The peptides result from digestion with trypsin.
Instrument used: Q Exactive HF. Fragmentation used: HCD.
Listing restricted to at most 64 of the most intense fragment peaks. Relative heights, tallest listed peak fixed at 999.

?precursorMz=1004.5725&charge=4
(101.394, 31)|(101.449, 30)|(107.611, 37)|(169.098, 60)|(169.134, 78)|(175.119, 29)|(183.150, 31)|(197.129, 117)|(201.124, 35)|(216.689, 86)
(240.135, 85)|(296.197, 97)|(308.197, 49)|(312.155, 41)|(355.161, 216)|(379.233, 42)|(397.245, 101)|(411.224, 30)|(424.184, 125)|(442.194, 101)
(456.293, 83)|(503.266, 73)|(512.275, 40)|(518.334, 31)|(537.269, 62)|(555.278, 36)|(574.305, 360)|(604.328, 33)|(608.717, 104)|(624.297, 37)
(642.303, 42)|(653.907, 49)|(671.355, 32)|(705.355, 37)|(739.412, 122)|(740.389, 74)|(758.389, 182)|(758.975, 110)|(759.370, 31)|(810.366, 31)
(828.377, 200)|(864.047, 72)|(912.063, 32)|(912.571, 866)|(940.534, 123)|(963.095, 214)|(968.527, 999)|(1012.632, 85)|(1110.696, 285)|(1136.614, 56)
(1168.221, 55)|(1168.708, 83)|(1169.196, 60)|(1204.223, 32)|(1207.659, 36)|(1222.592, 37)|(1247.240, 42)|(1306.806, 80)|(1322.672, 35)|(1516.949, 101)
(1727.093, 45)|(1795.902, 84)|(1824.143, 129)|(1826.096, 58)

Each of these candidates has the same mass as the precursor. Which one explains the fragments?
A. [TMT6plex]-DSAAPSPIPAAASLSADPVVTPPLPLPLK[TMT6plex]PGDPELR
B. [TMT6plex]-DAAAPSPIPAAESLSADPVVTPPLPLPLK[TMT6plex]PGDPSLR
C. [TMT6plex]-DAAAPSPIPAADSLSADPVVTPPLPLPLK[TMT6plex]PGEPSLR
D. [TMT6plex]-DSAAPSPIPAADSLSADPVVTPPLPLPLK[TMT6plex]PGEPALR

D
Matched ions (b and y): 8 for A, 3 for B, 1 for C and 25 for D.

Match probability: 99%
Interpreted peaks:
169.098,int. AP
169.134,int. PV-CO
175.119,y1
197.129,int. PV
201.124,int. SL
240.135,int. AAP
296.197,int. PVV
308.197,int. PIP
312.155,int. DPV
355.161,int. PAAD
379.233,int. PIPA
397.245,int. PVVT
411.224,int. DPVV
442.194,int. PAADS
456.293,y4
503.266,b3
518.334,int. PPLPL
555.278,int. PAADSL
574.305,b4
608.717,y15^3+
653.907,y10^2+
671.355,b5
739.412,y7
740.389,b6-H2O
758.389,b6
758.975,y12^2+
864.047,y14^2+
912.571,y15^2+
940.534,a8
963.095,y16^2+
968.527,b8
1012.632,y17^2+
1110.696,y19^2+
1136.614,b10
1207.659,b11
1247.240,y22^2+
1306.806,y10
1322.672,b12
1516.949,y12
1727.093,y14
1795.902,b17
1824.143,y15